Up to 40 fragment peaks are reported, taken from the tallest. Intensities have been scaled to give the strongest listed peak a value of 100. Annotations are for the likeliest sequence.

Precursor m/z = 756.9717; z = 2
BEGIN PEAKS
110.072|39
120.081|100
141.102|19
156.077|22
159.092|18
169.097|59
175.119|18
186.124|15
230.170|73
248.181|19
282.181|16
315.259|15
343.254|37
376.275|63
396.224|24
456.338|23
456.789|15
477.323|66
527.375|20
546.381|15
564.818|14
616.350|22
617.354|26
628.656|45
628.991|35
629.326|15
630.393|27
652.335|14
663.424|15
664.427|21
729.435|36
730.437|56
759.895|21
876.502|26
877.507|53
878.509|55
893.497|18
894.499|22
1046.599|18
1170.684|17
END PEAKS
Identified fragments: cleaved tag 230.170, b(1) 343.254, y(6) 630.393, b(2) 456.338, b(3) 527.375, y(1) 175.119, y(12) 1170.684, a(1) 315.259
Possible peptides:
#1 [TMT6plex]-LLALGADSVLVGR (confidence 75%)
Observed mass: 1511.929 Da

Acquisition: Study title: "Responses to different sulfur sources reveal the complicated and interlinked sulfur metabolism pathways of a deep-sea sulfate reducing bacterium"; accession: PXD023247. The sample derives from Oceanidesulfovibrio marinus. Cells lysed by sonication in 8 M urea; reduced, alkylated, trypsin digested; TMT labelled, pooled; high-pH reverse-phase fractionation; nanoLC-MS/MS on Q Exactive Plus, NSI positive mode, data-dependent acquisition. The sample: run type: fraction series; strain: CS1; material: cells. Proteolysis was carried out with trypsin. MS/MS on Q Exactive Plus, fragmentation by HCD.